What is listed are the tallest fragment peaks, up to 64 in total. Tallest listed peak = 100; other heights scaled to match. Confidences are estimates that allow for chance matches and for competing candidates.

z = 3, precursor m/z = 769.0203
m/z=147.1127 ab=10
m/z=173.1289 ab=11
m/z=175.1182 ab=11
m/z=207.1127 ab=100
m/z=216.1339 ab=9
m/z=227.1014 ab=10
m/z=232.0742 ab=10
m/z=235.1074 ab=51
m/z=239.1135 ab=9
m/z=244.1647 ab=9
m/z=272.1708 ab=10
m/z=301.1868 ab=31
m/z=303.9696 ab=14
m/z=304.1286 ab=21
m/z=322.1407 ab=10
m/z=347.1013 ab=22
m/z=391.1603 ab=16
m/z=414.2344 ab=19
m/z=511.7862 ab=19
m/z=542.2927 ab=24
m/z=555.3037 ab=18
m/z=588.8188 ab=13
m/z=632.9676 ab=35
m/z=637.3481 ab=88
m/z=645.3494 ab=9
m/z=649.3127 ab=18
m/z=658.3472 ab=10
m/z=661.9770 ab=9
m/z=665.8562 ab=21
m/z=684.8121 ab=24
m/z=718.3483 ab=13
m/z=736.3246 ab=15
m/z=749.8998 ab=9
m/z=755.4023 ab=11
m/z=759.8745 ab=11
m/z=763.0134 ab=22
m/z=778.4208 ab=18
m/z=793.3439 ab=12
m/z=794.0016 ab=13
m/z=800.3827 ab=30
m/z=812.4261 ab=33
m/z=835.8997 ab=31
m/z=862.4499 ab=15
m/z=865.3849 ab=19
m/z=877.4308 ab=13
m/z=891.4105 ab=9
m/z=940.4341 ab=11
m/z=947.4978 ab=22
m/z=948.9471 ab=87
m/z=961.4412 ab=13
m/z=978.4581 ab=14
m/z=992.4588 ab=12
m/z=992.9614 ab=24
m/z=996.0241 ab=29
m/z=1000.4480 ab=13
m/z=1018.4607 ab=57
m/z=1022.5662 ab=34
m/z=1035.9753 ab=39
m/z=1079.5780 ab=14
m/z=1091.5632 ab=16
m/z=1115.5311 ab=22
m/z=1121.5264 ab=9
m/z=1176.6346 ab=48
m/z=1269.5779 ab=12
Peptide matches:
1) SFSSPEAGEGQIHLTDSC[Carbamidomethyl]VQR (near certain, 99%)
Chemical formula: C95H149N29O36S
Intensity explained: 40%
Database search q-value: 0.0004
Protein match: Iron-sulfur cluster assembly 2 homolog, mitochondrial (ISCA2, Q2TBG7)
Organism: Bos taurus
Precursor neutral mass: 2304.039 Da
Specificity: one end was not made by the enzyme
Residues the ladder does not order: S1-F2, P5-E6, G8-I12, T15-D16, S17-Q20
Peak identities:
m/z=147.1127 ab=10 label=?
m/z=173.1289 ab=11 label=?
m/z=175.1182 ab=11 label=y1
m/z=207.1127 ab=100 label=a2
m/z=216.1339 ab=9 label=?
m/z=227.1014 ab=10 label=?
m/z=232.0742 ab=10 label=?
m/z=235.1074 ab=51 label=b2
m/z=239.1135 ab=9 label=?
m/z=244.1647 ab=9 label=?
m/z=272.1708 ab=10 label=?
m/z=301.1868 ab=31 label=?
m/z=303.9696 ab=14 label=?
m/z=304.1286 ab=21 label=b3-H2O
m/z=322.1407 ab=10 label=b3
m/z=347.1013 ab=22 label=?
m/z=391.1603 ab=16 label=b4-H2O
m/z=414.2344 ab=19 label=?
m/z=511.7862 ab=19 label=?
m/z=542.2927 ab=24 label=?
m/z=555.3037 ab=18 label=?
m/z=588.8188 ab=13 label=?
m/z=632.9676 ab=35 label=?
m/z=637.3481 ab=88 label=?
m/z=645.3494 ab=9 label=?
m/z=649.3127 ab=18 label=y5
m/z=658.3472 ab=10 label=?
m/z=661.9770 ab=9 label=y18^3
m/z=665.8562 ab=21 label=?
m/z=684.8121 ab=24 label=?
m/z=718.3483 ab=13 label=?
m/z=736.3246 ab=15 label=?
m/z=749.8998 ab=9 label=?
m/z=755.4023 ab=11 label=?
m/z=759.8745 ab=11 label=?
m/z=763.0134 ab=22 label=p-H2O^3
m/z=778.4208 ab=18 label=?
m/z=793.3439 ab=12 label=?
m/z=794.0016 ab=13 label=?
m/z=800.3827 ab=30 label=y14^2
m/z=812.4261 ab=33 label=?
m/z=835.8997 ab=31 label=y15^2
m/z=862.4499 ab=15 label=?
m/z=865.3849 ab=19 label=y7
m/z=877.4308 ab=13 label=?
m/z=891.4105 ab=9 label=y16-H2O^2
m/z=940.4341 ab=11 label=y17-NH3^2
m/z=947.4978 ab=22 label=?
m/z=948.9471 ab=87 label=y17^2
m/z=961.4412 ab=13 label=y8-NH3
m/z=978.4581 ab=14 label=y8
m/z=992.4588 ab=12 label=y18^2
m/z=992.9614 ab=24 label=y18^2 M+1
m/z=996.0241 ab=29 label=?
m/z=1000.4480 ab=13 label=?
m/z=1018.4607 ab=57 label=?
m/z=1022.5662 ab=34 label=?
m/z=1035.9753 ab=39 label=y19^2
m/z=1079.5780 ab=14 label=?
m/z=1091.5632 ab=16 label=?
m/z=1115.5311 ab=22 label=y9
m/z=1121.5264 ab=9 label=?
m/z=1176.6346 ab=48 label=?
m/z=1269.5779 ab=12 label=?

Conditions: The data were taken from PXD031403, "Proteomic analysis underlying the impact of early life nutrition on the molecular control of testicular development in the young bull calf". Taxon: Bos taurus. Digestion enzyme: trypsin. Fragmentation by HCD; spectra measured on Q Exactive.